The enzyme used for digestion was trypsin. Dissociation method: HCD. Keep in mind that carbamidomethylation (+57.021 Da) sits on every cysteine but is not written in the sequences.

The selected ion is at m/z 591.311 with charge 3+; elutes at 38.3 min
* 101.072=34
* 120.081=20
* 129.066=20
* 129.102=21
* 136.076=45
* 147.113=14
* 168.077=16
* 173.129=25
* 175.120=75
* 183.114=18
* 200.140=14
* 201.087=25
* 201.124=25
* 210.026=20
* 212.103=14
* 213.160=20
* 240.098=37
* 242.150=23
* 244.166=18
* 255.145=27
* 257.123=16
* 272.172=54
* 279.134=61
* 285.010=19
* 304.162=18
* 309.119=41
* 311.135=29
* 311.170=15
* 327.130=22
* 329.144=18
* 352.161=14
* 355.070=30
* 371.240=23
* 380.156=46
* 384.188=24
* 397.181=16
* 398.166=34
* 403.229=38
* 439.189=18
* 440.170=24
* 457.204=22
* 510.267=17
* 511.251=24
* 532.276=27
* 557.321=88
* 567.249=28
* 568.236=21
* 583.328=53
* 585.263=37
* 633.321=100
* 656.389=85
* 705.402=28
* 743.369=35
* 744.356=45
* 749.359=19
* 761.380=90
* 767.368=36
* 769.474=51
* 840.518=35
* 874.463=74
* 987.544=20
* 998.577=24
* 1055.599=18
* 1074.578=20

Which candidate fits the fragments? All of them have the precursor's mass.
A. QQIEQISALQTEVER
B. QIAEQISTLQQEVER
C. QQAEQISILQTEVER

The answer is C.

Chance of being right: 99%
Interpreted peaks:
101.072 → a1
173.129 → int. IS-CO
175.120 → y1
183.114 → int. IS-H2O
201.087 → int. AE
201.124 → int. IS
240.098 → b2-NH3
242.150 → int. QI
257.123 → b2
304.162 → y2
311.135 → b3-NH3
329.144 → int. QAE
403.229 → y3
457.204 → b4
532.276 → y4
567.249 → b5-H2O
568.236 → b5-NH3
585.263 → b5
633.321 → y5
743.369 → y6-H2O
744.356 → y6-NH3
761.380 → y6
767.368 → b7-H2O
874.463 → y7
987.544 → y8
1074.578 → y9